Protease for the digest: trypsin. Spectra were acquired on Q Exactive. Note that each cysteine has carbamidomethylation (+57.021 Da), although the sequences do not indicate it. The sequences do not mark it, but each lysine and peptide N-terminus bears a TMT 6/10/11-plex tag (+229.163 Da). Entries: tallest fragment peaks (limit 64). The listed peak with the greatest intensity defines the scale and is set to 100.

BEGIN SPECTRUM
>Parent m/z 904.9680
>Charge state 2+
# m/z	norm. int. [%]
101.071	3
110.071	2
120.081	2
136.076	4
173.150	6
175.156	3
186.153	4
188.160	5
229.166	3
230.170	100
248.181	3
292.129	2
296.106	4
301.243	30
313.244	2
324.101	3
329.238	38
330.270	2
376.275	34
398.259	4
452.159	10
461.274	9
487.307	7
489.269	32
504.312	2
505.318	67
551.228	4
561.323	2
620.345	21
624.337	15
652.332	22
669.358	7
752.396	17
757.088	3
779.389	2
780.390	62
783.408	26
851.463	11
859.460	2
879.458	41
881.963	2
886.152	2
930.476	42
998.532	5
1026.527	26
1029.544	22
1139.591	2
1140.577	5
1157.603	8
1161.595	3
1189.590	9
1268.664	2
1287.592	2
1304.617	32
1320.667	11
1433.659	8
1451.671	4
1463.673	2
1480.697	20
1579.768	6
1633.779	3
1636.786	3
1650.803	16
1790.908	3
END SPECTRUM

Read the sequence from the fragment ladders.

For the precursor at m/z 904.9680 in charge state 2+, the neutral mass is 1807.921 Da.

y series, read from the C-terminus, starting from water plus a proton (19.018):
y1 376.275: +357.257 = K(+229.16)
y2 505.318: +129.043 = E
y3 620.345: +115.027 = D
y4 783.408: +163.063 = Y
y5 930.476: +147.068 = F
y6 1029.544: +99.068 = V
y7 1157.603: +128.059 = Q
y8 1320.667: +163.064 = Y
y9 1480.697: +160.030 = C(+57.02)
Subtracting the last y ion from MH+: 328.23 = V with the terminal +229.16

b ions: N-terminus first, starting mass one proton (1.007):
b1 329.238: +328.231 = V with the terminal +229.16
b2 489.269: +160.031 = C(+57.02)
b3 652.332: +163.063 = Y
b4 780.390: +128.058 = Q
b5 879.458: +99.068 = V
b6 1026.527: +147.069 = F
b7 1189.590: +163.063 = Y
b8 1304.617: +115.027 = D
b9 1433.659: +129.042 = E
The last b ion falls 357.26 short of MH+ minus water, which corresponds to K(+229.16)

The peptide that matches is VCYQVFYDEK, with a calculated mass of 1807.922 Da.

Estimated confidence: very high, 99%
Fragment matches:
  101.07 imm Q
  120.08 imm F
  136.08 imm Y
  230.17 tag ion
  292.13 internal YQ
  296.11 internal CY-CO
  301.24 a1
  324.10 internal CY
  329.24 b1
  376.28 y1
  452.16 internal CYQ
  461.27 a2
  487.31 y2-H2O
  489.27 b2
  505.32 y2
  551.23 internal CYQV
  620.35 y3
  624.34 a3
  652.33 b3
  752.40 a4
  780.39 b4
  783.41 y4
  851.46 a5
  879.46 b5
  930.48 y5
  998.53 a6
  1026.53 b6
  1029.54 y6
  1139.59 y7-H2O
  1140.58 y7-NH3
  1157.60 y7
  1161.60 a7
  1189.59 b7
  1287.59 b8-NH3
  1304.62 b8
  1320.67 y8
  1433.66 b9
  1463.67 y9-NH3
  1480.70 y9